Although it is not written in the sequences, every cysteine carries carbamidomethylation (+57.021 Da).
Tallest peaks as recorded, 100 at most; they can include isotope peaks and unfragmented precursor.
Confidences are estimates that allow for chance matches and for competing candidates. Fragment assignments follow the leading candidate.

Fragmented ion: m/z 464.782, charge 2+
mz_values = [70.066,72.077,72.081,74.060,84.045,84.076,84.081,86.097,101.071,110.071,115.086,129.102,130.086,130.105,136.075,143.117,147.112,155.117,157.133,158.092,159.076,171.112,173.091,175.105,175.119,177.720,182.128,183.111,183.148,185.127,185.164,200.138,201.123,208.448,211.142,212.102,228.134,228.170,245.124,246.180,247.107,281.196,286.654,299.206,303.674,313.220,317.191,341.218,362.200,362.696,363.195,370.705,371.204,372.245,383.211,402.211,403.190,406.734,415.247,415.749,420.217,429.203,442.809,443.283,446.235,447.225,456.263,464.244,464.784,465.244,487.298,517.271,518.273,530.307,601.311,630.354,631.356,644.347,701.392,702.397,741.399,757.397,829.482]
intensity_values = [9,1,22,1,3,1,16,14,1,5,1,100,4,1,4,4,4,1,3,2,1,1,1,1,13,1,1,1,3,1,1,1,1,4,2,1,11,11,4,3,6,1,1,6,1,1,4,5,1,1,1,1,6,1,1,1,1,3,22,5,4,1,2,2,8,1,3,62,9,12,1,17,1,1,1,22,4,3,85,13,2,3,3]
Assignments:
mz,ion
72.081,imm V
84.045,imm E-H2O
84.081,imm K-NH3
86.097,imm L/I
157.133,internal-AL-CO
158.092,y1-NH3
175.119,y1
185.127,internal-AL
200.138,internal-KA
211.142,b2-NH3
228.170,b2
281.196,b3-H2O
299.206,b3
313.220,internal-KAL
317.191,y3
406.734,y8-NH3^2+
415.247,y8^2+
415.749,y8^2+ iso1
429.203,y4-NH3
446.235,y4
456.263,parent-NH3^2+
464.784,parent^2+
517.271,y5
518.273,y5 iso1
630.354,y6
631.356,y6 iso1
701.392,y7
702.397,y7 iso1
829.482,y8
Call: VKALAEAAR
Match confidence: 99%
Other possibilities: none found
Modifications: none
Calculated mass: 927.5502 Da
Explained intensity: 50%
Bonds covered: 7 of 8
Precursor neutral mass: 927.549 Da
Residues the ladder does not order: none

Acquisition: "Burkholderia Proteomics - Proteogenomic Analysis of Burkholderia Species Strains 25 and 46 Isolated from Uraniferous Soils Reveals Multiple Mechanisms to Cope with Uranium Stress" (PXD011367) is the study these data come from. Sample organism: Burkholderia sp. H5.7(2011). Sample details: strain: SRS-46; genome: SAMN08567954; material: cells; treatment: untreated (no uranium); dose: 0 µM uranium; time: 1 day; medium: 4 M medium with 0.04% yeast extract. Digested with trypsin. Spectra from Q Exactive.